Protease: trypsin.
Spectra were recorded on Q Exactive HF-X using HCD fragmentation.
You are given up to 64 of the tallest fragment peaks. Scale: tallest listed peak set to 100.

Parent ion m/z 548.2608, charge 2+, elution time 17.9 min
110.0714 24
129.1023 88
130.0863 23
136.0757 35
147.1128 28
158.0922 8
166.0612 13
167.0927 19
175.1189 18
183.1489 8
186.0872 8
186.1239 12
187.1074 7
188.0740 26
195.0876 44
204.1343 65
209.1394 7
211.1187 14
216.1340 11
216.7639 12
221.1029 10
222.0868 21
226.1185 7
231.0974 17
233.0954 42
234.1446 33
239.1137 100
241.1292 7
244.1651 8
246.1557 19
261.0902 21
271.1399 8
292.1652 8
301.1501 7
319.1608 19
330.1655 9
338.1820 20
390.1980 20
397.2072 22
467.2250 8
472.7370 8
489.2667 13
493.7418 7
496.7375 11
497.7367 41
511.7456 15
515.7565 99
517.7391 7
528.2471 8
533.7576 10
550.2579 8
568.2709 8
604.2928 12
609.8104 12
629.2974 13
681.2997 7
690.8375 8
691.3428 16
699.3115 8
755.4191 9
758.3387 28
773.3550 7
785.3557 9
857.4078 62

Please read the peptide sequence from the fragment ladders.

Charge 2+ and m/z 548.2608 put the neutral mass of the precursor at 1094.507 Da.

y series, C-terminal end first, starting from the mass of water plus a proton (19.018):
y1 147.1128: +128.0950 = K
y2 234.1446: +87.0318 = S
y3 397.2072: +163.0626 = Y
y4 528.2471: +131.0399 = M
y5 629.2974: +101.0503 = T
y6 758.3387: +129.0413 = E
y7 857.4078: +99.0691 = V
Difference between MH+ and the last y ion: 238.11 = a gap (could be H + T, in either order)

Beginning at a proton (1.007), read the b ions from the N-terminus:
b2 239.1137: +238.1064 = a gap (could be H + T, in either order)
b3 338.1820: +99.0683 = V
b4 467.2250: +129.0430 = E
b5 568.2709: +101.0459 = T
b6 699.3115: +131.0406 = M
Gap from the last b ion to MH+ - H2O: 378.19 = an unassigned stretch

Combined: (238.1064 Da)VETMYSK. These steps give only the mass of each gap.

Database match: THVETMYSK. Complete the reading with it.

238.1064 Da is TH, whose residues add up to 238.107.
Whole peptide: calculated 1094.507 Da, measured 1094.507.

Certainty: 0.99
Peak annotations:
110.0714 → imm H
129.1023 → y1-H2O+
130.0863 → y1-NH3+
136.0757 → imm Y
147.1128 → y1+
211.1187 → a2+
216.1340 → y2-H2O+
221.1029 → b2-H2O+
234.1446 → y2+
239.1137 → b2+
330.1655 → internal VET
338.1820 → b3+
397.2072 → y3+
467.2250 → b4+
497.7367 → y8++
528.2471 → y4+
550.2579 → b5-H2O+
568.2709 → b5+
629.2974 → y5+
681.2997 → b6-H2O+
699.3115 → b6+
758.3387 → y6+
857.4078 → y7+